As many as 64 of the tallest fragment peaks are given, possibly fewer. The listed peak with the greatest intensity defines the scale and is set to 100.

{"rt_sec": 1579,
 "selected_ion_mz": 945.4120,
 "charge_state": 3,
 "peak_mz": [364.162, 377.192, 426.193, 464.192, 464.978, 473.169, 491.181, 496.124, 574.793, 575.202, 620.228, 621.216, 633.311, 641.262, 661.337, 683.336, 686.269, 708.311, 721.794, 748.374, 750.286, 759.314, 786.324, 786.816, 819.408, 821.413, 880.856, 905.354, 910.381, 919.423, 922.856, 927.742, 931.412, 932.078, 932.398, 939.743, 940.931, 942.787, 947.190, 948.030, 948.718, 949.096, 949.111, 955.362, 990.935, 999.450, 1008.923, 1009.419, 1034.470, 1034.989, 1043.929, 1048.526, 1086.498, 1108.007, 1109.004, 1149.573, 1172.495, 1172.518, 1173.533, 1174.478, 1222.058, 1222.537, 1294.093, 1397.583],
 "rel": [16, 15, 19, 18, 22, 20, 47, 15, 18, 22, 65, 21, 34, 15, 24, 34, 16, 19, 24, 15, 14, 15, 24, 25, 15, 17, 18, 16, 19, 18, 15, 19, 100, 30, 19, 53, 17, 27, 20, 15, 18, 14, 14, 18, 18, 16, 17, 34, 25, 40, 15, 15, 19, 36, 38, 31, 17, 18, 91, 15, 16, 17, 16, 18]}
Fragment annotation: nothing assigned
Proposed peptide: no peptide assigned
Precursor neutral mass: 2833.214 Da

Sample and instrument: Recorded for this sample: organism: Macaca fascicularis; material: sperm. Protease: trypsin. The peptides were measured on timsTOF Pro.